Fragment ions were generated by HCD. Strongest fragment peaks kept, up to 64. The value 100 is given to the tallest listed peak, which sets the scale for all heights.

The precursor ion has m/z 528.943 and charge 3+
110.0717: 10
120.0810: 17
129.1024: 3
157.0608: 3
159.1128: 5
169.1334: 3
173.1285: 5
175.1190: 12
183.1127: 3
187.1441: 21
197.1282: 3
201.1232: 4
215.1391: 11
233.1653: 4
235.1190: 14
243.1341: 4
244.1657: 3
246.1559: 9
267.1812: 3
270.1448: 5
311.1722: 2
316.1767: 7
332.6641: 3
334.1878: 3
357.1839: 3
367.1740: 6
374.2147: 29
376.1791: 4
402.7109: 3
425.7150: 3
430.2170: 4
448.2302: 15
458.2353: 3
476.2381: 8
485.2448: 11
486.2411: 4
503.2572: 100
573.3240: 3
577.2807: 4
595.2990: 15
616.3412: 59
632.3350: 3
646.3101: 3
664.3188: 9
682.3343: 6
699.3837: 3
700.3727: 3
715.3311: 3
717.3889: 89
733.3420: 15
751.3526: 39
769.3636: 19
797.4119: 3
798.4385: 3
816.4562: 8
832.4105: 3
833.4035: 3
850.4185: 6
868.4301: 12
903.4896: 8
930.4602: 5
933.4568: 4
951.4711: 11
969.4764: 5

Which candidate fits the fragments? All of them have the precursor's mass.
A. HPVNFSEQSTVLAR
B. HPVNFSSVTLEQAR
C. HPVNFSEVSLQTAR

B, peptide HPVNFSSVTLEQAR.

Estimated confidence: confident, 99%
Peak annotations: H immonium (110.0717), F immonium (120.0810), int. PV-28 (169.1334), int. VT-28 (173.1285), y1 (175.1190), int. VT-18 (183.1127), int. TL-28 (187.1441), int. PV (197.1282), int. VT (201.1232), int. TL (215.1391), b2 (235.1190), int. LE (243.1341), y2 (246.1559), int. PVN (311.1722), b3-18 (316.1767), b6-18(2+) (332.6641), b3 (334.1878), y3-17 (357.1839), y3 (374.2147), b7-18(2+) (376.1791), b8-18(2+) (425.7150), b4-18 (430.2170), b4 (448.2302), b9-18(2+) (476.2381), b9(2+) (485.2448), y4 (503.2572), b5 (595.2990), y5 (616.3412), b6-18 (664.3188), b6 (682.3343), y6-18 (699.3837), y6 (717.3889), b7-18 (751.3526), b7 (769.3636), y7 (816.4562), b8-18 (850.4185), b8 (868.4301), y8 (903.4896), b9-18 (951.4711), b9 (969.4764)